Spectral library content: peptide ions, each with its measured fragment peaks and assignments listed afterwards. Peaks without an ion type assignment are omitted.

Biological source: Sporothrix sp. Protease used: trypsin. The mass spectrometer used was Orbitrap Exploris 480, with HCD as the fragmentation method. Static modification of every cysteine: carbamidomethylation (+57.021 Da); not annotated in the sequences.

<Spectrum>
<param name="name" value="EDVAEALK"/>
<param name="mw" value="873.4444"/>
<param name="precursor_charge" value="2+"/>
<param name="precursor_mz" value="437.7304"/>
<mz_array>129.10 130.09 147.11 217.08 227.07 242.19 245.08 260.20 272.13 326.13 331.23 397.17 442.27 460.28 531.31 630.39 745.40</mz_array>
<intensity_array>1.00 0.27 0.46 0.08 0.14 0.05 0.10 0.16 0.26 0.12 0.24 0.05 0.09 0.21 0.54 0.17 0.08</intensity_array>
<label>"y(1)-H2O" "y(1)-NH3" "y(1)" "a(2)" "b(2)-H2O" "y(2)-H2O" "b(2)" "y(2)" "internal AEA" "b(3)-H2O" "y(3)" "b(4)-H2O" "y(4)-H2O" "y(4)" "y(5)" "y(6)" "y(7)"</label>
</Spectrum>
Conf.: high